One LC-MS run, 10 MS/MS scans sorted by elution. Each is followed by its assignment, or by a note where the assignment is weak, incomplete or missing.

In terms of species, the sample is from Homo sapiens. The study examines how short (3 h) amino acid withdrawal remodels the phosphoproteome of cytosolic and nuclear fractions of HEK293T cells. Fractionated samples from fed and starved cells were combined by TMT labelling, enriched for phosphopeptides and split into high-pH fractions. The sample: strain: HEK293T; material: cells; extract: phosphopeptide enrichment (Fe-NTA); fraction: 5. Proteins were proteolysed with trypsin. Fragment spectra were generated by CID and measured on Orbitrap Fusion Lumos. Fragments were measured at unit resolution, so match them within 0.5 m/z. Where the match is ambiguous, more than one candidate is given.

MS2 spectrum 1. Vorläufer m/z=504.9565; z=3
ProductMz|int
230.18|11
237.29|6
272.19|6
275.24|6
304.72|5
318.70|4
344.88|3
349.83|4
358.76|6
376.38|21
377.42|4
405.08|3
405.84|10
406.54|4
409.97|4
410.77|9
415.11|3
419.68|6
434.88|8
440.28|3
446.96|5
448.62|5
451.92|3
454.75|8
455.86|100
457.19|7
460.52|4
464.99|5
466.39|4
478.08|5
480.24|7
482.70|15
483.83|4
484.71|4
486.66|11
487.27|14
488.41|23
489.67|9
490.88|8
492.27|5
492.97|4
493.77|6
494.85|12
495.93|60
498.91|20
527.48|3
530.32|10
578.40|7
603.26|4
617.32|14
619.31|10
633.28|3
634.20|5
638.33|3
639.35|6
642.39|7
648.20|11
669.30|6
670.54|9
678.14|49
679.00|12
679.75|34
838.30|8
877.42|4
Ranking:
* (tmt)-YRSPYSGPK(tmt) - 90%
Elemental formula: C64[13C]8H111N15[15N]2O18; Matched intensity: 15%; Precursor neutral mass: 1511.848 Da; Order not shown by the fragments: Y1-R2, P4-Y5, G7-P8
Fragment assignments: 376.38: y1, 530.32: y3, 617.32: y4, 877.42: y6, 482.70: y7²⁺, 492.27: b6²⁺, 619.31: b3-NH3, 498.91: precursor-H2O³⁺, 377.42: y1 isotope

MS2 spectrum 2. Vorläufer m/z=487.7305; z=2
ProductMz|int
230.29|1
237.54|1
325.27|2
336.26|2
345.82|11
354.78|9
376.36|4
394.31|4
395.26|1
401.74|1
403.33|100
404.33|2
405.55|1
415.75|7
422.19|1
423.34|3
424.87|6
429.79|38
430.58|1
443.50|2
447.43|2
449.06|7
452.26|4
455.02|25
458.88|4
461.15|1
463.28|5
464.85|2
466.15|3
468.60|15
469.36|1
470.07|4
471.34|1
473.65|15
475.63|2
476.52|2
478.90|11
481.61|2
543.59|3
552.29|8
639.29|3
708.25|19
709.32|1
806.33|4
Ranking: unassigned
Precursor neutral mass: 973.446 Da

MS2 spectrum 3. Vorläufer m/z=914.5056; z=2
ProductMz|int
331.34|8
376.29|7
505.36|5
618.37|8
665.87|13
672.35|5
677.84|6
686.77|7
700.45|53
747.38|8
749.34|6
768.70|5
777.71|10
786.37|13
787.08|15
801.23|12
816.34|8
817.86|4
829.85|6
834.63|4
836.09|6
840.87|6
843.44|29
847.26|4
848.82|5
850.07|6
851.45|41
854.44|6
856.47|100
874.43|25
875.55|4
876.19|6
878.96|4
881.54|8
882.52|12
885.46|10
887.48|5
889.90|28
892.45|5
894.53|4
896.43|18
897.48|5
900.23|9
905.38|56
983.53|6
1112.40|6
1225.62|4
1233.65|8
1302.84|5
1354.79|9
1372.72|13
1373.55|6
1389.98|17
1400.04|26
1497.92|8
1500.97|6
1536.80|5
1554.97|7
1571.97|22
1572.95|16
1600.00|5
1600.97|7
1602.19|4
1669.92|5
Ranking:
* (tmt)-TPS(ph)K(tmt)EEIEK(tmt) - 99%
Elemental formula: C69[13C]12H138N14[15N]3O27P; Matched intensity: 29%; Precursor neutral mass: 1826.997 Da; Order not shown by the fragments: P2-S3, K4-E5
Fragment assignments: 376.29: y1, 505.36: y2, 618.37: y3, 747.38: y4, 1233.65: y6, 1497.92: y8, 749.34: y8²⁺, 331.34: b1, 1302.84: y7-H3PO4, 1400.04: y8-H3PO4, 700.45: y8-H3PO4²⁺, 854.44: b4-H3PO4, 983.53: b5-H3PO4, 1225.62: b7-H3PO4, 1354.79: b8-H3PO4, 677.84: b8-H3PO4²⁺, 905.38: precursor-H2O²⁺

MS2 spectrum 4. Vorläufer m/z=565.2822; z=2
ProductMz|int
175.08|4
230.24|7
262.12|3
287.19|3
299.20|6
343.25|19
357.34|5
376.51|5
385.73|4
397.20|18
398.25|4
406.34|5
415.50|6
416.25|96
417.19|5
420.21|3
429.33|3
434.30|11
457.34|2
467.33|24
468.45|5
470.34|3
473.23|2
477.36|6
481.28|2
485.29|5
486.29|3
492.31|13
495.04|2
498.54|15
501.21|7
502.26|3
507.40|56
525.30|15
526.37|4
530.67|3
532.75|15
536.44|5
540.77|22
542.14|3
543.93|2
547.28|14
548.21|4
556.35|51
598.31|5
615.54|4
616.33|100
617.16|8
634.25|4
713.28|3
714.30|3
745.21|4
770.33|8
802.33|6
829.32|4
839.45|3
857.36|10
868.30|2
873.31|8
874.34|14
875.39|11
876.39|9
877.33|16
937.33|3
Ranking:
* (tmt)-GFLS(ph)PGSR - 95%
Elemental formula: C44[13C]4H78N12[15N]O16P; Matched intensity: 46%; Precursor neutral mass: 1128.550 Da; Order not shown by the fragments: P5-G6
Fragment assignments: 175.08: y1, 262.12: y2, 416.25: y4, 287.19: b1, 434.30: b2, 547.28: b3, 868.30: b6, 485.29: y5-H3PO4, 598.31: y6-H3PO4, 616.33: b4-H3PO4, 770.33: b6-H3PO4, 857.36: b7-H3PO4, 406.34: a2, 556.35: precursor-H2O²⁺, 417.19: y4 isotope, 548.21: b3 isotope, 617.16: b4-H3PO4 isotope

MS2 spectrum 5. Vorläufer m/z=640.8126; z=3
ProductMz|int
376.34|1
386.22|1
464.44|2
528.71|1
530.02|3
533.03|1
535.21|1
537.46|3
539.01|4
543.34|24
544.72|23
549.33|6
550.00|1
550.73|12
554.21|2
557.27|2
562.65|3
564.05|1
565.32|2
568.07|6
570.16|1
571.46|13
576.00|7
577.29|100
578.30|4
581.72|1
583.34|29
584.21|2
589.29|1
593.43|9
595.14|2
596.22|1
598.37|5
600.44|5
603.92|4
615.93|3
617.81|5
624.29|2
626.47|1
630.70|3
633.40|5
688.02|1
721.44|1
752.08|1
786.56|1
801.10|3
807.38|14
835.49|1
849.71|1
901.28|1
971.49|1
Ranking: unknown
Precursor neutral mass: 1919.416 Da

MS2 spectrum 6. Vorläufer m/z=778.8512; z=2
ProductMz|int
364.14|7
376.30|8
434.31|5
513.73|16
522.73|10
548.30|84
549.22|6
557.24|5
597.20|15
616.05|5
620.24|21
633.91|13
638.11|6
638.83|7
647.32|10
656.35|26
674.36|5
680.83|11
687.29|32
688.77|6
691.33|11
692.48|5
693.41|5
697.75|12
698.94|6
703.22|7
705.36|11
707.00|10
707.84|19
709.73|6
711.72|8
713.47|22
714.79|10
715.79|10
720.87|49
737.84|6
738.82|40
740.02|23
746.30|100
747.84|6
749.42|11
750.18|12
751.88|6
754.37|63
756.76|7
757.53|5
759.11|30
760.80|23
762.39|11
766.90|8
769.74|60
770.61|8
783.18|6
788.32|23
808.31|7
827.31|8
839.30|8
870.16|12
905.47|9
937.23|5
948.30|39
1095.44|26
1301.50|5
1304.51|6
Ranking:
* (tmt)-GFGEYSRS(ph)PTF - 70%
Precursor neutral mass: 1555.688 Da
Fragment assignments: 364.14: y3, 687.29: y5, 937.23: y7, 434.31: b2, 620.24: b4, 783.18: b5, 870.16: b6, 839.30: y7-H3PO4, 1095.44: b8-H3PO4, 548.30: b8-H3PO4²⁺, 647.32: b10-H3PO4²⁺, 513.73: b7²⁺ or y9-H3PO4²⁺, 597.20: b8²⁺ or b9-H3PO4²⁺, 769.74: precursor-H2O²⁺

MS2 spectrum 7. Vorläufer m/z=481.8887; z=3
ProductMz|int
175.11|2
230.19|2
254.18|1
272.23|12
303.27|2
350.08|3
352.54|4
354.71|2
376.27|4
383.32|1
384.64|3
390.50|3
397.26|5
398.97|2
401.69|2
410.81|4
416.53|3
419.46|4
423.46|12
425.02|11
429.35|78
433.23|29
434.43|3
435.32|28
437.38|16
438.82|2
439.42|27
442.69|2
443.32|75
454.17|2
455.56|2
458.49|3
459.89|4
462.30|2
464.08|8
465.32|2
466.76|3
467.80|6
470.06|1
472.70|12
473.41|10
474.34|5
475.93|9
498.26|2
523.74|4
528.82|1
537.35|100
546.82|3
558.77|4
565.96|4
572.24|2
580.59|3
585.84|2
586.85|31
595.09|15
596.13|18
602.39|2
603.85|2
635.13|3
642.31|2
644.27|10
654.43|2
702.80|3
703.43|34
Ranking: none found
Precursor neutral mass: 1442.644 Da

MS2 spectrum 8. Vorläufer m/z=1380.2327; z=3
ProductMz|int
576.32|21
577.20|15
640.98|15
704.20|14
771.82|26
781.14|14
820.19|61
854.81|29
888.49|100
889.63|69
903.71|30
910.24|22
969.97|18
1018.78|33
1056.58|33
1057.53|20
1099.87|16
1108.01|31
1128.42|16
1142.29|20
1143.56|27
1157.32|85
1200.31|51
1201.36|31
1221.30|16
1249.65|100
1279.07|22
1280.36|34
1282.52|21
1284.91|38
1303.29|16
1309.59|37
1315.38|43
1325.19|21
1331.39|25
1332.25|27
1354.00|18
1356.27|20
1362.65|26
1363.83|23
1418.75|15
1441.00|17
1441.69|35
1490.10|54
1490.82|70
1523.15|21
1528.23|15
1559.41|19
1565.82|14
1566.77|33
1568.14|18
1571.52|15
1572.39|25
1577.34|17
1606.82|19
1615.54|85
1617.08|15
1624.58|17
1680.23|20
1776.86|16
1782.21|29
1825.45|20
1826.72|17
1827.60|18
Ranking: not identified
Precursor neutral mass: 4137.676 Da

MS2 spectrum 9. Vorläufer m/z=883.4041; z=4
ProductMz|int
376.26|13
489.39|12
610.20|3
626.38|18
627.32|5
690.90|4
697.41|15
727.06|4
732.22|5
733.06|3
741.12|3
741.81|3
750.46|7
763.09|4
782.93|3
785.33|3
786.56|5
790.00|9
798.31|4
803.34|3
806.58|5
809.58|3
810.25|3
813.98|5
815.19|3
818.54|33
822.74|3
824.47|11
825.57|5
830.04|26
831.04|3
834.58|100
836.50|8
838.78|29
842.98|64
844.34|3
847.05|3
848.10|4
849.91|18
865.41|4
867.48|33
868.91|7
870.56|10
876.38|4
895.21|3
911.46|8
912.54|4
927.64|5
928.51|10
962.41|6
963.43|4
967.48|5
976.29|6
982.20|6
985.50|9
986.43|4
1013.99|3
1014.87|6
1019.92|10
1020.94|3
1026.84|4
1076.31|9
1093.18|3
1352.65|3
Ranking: no confident match
Precursor neutral mass: 3529.587 Da

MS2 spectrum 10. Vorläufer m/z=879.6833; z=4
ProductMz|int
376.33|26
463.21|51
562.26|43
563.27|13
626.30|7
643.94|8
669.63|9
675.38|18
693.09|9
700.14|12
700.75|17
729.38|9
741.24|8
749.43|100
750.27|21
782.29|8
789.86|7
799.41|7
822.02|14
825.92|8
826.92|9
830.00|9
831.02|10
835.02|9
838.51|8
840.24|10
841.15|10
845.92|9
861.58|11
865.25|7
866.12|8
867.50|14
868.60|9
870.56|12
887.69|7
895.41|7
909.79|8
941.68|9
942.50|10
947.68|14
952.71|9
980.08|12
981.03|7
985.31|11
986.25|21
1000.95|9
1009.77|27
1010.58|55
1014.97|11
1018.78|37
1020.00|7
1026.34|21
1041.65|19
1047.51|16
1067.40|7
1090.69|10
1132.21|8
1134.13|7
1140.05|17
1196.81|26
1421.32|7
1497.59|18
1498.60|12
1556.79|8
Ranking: unidentified
Precursor neutral mass: 3514.704 Da